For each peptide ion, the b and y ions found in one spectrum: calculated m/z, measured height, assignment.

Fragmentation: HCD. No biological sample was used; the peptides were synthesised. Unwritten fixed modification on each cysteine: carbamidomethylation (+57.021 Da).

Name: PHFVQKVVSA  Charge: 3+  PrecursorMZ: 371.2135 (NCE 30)
177.087;28 y2+
235.119;100 b2+
305.161;3 b5++
369.208;2 b6++
382.187;24 b3+
418.742;15 b7++
439.261;2 y8++
468.277;6 b8++
481.256;15 b4+
503.319;7 y5+
609.314;18 b5+
631.377;2 y6+
737.409;7 b6+
836.478;2 b7+

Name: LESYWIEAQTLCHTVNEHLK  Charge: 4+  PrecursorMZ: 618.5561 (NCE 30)
147.113;13 y1+
243.134;53 b2+
260.197;12 y2+
330.166;10 b3+
397.256;5 y3+
489.262;10 y8++
493.229;9 b4+
569.277;27 y9++
625.819;21 y10++
640.341;14 y5+
660.332;4 y16+++
676.343;67 y11++
679.309;39 b5+
739.410;10 y6+
740.372;30 y12++
775.891;71 y13++
792.393;15 b6+
840.412;100 y14++
896.954;24 y15++
921.435;4 b7+
989.994;8 y16++
1137.547;13 y9+
1250.631;3 y10+

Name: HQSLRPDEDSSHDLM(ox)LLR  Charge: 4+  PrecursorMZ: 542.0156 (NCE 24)
175.119;12 y1+
266.125;24 b2+
288.203;5 y2+
311.675;5 b5++
388.720;7 y6++
401.287;7 y3+
417.714;14 b7++
457.250;12 y7++
463.876;29 b12+++
466.241;5 b4+
502.219;93 b13+++
515.240;7 y13+++
539.749;26 b9++
539.913;26 b14+++
544.282;29 y9++
548.323;21 y4+
583.265;10 b10++
588.925;21 b15+++
604.969;5 y15+++
626.620;7 b16+++
626.781;26 b11++
633.979;76 y16+++
661.407;19 y5+
664.314;5 b17+++
666.317;17 y11++
676.665;100 y17+++
752.824;7 b13++
772.357;10 y13++
776.433;26 y6+

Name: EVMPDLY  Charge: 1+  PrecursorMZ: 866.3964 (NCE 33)
182.081;15 y1+
229.118;48 b2+
295.165;39 y2+
360.159;6 b3+
457.212;13 b4+
507.245;100 y4+
638.285;19 y5+

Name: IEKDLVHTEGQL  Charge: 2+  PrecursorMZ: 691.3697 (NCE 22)
243.134;14 b2+
260.160;9 y2+
317.182;8 y3+
486.256;8 b4+
547.272;17 y5+
570.306;53 y10++
599.340;12 b5+
625.822;100 b11++
634.828;32 y11++
684.331;61 y6+
698.408;44 b6+
783.400;23 y7+
835.467;25 b7+
936.515;10 b8+
1011.511;29 y9+
1065.557;19 b9+
1122.579;11 b10+
1139.605;16 y10+

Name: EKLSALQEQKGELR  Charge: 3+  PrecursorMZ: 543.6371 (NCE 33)
175.119;11 y1+
258.145;7 b2+
288.203;11 y2+
301.685;3 y5++
365.714;3 y6++
371.229;13 b3+
417.246;3 y3+
430.235;2 y7++
474.267;37 y4+
494.265;11 y8++
550.807;32 y9++
578.322;1 b10++
586.325;33 y10++
602.362;18 y5+
629.841;100 y11++
642.382;2 b6+
686.383;88 y12++
730.421;13 y6+
750.431;1 y13++
859.463;21 y7+
987.522;15 y8+
1100.606;3 y9+
1171.643;2 y10+

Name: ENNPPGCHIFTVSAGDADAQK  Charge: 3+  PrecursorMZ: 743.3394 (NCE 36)
147.113;29 y1+
244.093;94 b2+
275.171;32 y2+
346.208;68 y3+
358.136;22 b3+
461.235;29 y4+
532.273;63 y5+
647.299;21 y6+
704.321;74 y7+
775.358;46 y8+
810.378;12 y15++
838.888;3 y16++
862.390;100 y9+
887.415;18 y17++
906.352;3 b8+
935.941;34 y18++
961.458;26 y10+
1062.506;25 y11+
1166.505;3 b10+
1209.575;39 y12+
1322.659;9 y13+
1459.718;4 y14+

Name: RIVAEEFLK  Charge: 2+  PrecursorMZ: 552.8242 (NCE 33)
147.113;45 y1+
260.197;20 y2+
270.192;1 b2+
285.174;1 b5++
349.695;2 b6++
369.261;4 b3+
407.265;7 y3+
440.298;6 b4+
536.308;3 y4+
569.341;24 b5+
698.383;100 b6+
736.388;2 y6+
835.456;2 y7+
845.452;71 b7+
948.540;2 y8+
958.536;26 b8+

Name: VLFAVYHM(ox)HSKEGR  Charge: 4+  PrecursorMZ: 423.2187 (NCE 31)
175.119;14 y1+
213.160;26 b2+
232.140;28 y2+
288.659;8 y5++
333.159;4 y8+++
357.188;6 y6++
361.183;14 y3+
387.514;15 y9+++
401.199;2 b10+++
420.536;15 y10+++
430.706;21 y7++
431.265;2 b4+
444.216;25 y11+++
489.278;14 y4+
493.238;22 y12+++
499.235;73 y8++
576.310;32 y5+
580.767;100 y9++
630.301;77 y10++
665.820;95 y11++
713.369;46 y6+
739.354;19 y12++
860.404;21 y7+
997.463;6 y8+
1160.527;2 y9+

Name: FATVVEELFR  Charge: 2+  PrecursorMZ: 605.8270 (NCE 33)
175.119;9 y1+
219.113;33 b2+
320.160;21 b3+
322.187;8 y2+
396.716;3 y6++
419.229;4 b4+
435.271;9 y3+
564.314;19 y4+
693.357;52 y5+
792.425;100 y6+
891.493;31 y7+
992.541;40 y8+
1063.578;9 y9+

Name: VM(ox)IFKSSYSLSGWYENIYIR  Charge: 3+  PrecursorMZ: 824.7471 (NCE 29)
175.119;22 y1+
247.111;33 b2+
288.203;9 y2+
360.195;16 b3+
451.266;36 y3+
485.753;4 y7++
507.264;13 b4+
530.263;17 b9++
564.350;8 y4+
578.793;7 y8++
586.805;4 b10++
630.321;5 b11++
678.393;38 y5+
722.391;4 b6+
807.436;78 y6+
809.423;9 b7+
832.409;4 y13++
970.499;100 y7+
972.486;16 b8+
983.489;5 y16++
1059.518;21 b9+
1113.565;7 y18++
1156.579;26 y8+
1172.602;13 b10+
1213.600;41 y9+
1259.634;4 b11+
1300.632;32 y10+
1316.656;11 b12+